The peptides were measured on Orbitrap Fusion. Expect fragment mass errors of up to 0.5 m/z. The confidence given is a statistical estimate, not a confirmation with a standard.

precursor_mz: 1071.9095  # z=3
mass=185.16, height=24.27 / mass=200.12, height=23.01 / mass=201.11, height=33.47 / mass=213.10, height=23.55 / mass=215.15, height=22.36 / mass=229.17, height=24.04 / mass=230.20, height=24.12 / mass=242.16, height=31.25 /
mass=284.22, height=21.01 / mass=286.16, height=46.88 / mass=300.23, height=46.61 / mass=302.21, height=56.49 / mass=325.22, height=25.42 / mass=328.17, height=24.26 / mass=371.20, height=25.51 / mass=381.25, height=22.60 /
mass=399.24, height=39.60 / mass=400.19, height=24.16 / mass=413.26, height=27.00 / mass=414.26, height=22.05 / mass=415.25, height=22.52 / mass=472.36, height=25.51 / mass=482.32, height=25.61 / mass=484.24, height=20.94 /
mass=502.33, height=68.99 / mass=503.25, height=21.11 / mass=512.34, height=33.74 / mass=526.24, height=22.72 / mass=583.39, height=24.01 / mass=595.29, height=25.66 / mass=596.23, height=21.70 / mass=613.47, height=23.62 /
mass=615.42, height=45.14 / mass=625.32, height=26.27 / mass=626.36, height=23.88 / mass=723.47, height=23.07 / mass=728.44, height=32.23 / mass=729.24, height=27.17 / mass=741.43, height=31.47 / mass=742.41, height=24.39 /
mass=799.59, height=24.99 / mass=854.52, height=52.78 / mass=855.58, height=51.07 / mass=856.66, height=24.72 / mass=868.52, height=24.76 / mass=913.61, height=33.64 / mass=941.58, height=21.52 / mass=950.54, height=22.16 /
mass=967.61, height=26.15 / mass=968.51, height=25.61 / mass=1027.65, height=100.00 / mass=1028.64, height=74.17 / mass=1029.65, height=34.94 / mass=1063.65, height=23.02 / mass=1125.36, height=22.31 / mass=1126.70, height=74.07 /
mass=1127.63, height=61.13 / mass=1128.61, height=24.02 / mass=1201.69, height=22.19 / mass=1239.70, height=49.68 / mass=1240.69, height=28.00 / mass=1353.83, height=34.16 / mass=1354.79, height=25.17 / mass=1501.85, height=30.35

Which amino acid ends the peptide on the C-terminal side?
Lysine (K).

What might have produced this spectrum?
- VADILTQLLQTDDSAEFNLVNNALLSIFK[Label:13C(6)15N(2)], probability 99%

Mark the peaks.
y2-H2O at 284.22, b3 at 286.16, y2 at 302.21, a4 or b7++ at 371.20, b4-H2O at 381.25, b4 at 399.24, y3 at 415.25, y4 at 502.33, y4 isotope at 503.25, b5 at 512.34, b6-H2O at 595.29, b6 at 613.47, y5 at 615.42, b7-H2O at 723.47, y6 at 728.44, b7 at 741.43, y7 at 799.59, b8 at 854.52, y8 at 913.61, b9-NH3 at 950.54, b9 at 967.61, y9 at 1027.65, y9 isotope at 1028.64, y10 at 1126.70, y10 isotope at 1127.63, y11 at 1239.70, y11 isotope at 1240.69, y12 at 1353.83, y12 isotope at 1354.79

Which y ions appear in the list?
y2, y3, y4, y5, y6, y7, y8, y9, y10, y11 and y12.

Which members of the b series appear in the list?
b3, b4, b5, b6, b7, b8 and b9.